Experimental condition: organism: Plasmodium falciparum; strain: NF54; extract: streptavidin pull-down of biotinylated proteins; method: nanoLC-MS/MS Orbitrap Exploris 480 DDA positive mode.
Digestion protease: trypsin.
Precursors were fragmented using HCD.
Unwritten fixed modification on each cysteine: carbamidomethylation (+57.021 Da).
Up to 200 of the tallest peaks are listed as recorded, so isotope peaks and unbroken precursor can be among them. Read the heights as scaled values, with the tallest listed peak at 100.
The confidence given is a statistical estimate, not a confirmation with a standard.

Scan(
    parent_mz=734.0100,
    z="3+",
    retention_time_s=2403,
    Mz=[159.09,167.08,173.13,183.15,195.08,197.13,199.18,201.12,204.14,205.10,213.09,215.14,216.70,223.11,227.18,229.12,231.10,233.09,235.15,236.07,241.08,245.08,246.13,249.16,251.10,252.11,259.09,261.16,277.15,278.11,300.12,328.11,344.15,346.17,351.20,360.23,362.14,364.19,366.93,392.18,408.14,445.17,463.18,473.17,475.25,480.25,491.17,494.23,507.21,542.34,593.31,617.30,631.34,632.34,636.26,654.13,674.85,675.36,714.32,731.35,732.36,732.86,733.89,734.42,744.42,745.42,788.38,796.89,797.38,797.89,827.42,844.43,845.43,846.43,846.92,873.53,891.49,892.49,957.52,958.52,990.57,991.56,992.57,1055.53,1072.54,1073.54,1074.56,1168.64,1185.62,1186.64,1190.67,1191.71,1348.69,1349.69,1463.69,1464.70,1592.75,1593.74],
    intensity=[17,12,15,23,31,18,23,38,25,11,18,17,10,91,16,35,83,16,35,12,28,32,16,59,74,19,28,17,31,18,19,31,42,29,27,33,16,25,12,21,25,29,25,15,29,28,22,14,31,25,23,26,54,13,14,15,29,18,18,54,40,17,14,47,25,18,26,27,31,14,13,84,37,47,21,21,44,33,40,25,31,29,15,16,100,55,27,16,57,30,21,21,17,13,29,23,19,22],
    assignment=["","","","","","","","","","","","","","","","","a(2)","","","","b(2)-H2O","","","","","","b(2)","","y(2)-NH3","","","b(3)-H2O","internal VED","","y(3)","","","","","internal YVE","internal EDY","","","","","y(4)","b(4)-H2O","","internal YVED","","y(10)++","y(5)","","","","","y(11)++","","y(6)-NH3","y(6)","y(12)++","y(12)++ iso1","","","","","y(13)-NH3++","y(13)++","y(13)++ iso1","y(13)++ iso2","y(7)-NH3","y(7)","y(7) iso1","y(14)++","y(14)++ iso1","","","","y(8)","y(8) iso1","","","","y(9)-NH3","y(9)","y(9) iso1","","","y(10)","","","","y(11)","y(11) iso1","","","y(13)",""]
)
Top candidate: EESYVEDYLDILNHEGFK
Conf.: 99%
Formula: C99H142N22O35 | Monoisotopic mass: 2199.0008 Da | Precursor mass error: +3.3 ppm | Bond coverage: 13 of 17 | Observed mass: 2199.008 Da | Stretches of unproven order: S3-Y4, G16-K18